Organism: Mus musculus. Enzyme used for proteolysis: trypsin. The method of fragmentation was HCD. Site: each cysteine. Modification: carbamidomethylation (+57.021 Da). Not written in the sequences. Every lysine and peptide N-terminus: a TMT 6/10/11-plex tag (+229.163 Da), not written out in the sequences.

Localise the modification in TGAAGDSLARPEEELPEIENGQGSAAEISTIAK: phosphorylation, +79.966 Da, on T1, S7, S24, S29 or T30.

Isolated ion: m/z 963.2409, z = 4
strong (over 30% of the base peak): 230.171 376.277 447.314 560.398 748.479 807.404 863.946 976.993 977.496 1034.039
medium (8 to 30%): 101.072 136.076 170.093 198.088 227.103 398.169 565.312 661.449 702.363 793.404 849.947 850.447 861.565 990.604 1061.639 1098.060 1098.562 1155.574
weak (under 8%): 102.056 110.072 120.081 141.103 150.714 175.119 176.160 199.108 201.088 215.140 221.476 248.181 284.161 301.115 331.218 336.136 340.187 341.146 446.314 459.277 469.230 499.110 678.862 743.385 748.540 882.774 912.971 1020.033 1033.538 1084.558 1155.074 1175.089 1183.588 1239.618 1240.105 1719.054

The observation of y5 at 748.479, y6 at 861.565 and y7 at 990.604 is consistent with S24 and inconsistent with S29. Supporting ion data: y4 at 661.449, y5 at 748.479 and y6 at 861.565. Fit: S24, not T30. S24 accounts for b14^2 at 807.404, b15^2 at 863.946 and b17^2 at 976.993, which S7 cannot do. The peptide is TGAAGDSLARPEEELPEIENGQGS(ph)AAEISTIAK, with the modification on S24.

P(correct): 99%
Labelled peaks:
mz,ion
447.314,y2
977.496,b17^2 isotope
863.946,b15^2
807.404,b14^2
976.993,b17^2
748.479,y5
376.277,y1
230.171,intact tag
560.398,y3
661.449,y4
861.565,y6
227.103,int(PE)
702.363,b6
1098.562,b19^2 isotope
990.604,y7
1155.574,b20^2 isotope
101.072,imm(Q)
1098.060,b19^2
1061.639,y8
565.312,b10^2
1155.074,b20^2
459.277,b3
102.056,imm(E)
1033.538,b18^2
331.218,b1
201.088,int(AE)
340.187,int(ELP)
1183.588,b21^2
469.230,int(EELP)
199.108,int(PE-28)
215.140,int(TI)
301.115,int(ENG)